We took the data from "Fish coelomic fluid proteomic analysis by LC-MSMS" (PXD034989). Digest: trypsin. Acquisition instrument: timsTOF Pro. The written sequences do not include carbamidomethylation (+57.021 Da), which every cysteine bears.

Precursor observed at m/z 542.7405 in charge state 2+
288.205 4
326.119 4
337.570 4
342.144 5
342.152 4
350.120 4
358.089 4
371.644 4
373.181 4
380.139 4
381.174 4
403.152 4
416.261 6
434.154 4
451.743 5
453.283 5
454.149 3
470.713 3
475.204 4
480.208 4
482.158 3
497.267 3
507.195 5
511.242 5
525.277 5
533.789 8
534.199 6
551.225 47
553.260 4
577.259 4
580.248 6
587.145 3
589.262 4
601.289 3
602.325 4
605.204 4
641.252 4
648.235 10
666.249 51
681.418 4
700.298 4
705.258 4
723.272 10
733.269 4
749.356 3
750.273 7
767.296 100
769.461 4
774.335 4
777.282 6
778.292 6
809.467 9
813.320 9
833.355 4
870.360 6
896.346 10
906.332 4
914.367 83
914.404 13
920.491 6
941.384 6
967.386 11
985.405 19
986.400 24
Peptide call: VAFTDCTDR (confidence 99%)
Modifications: only the fixed ones
Elemental formula: C44H69N13O17S
Theoretical neutral mass: 1083.4655 Da
Bonds covered: 5 of 8
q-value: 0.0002
Measured neutral mass: 1083.466 Da
Peak annotations:
373.181	y3-18
534.199	y4-17
551.225	y4
648.235	y5-18
666.249	y5
750.273	y6-17
767.296	y6
914.367	y7
967.386	y8-18
985.405	y8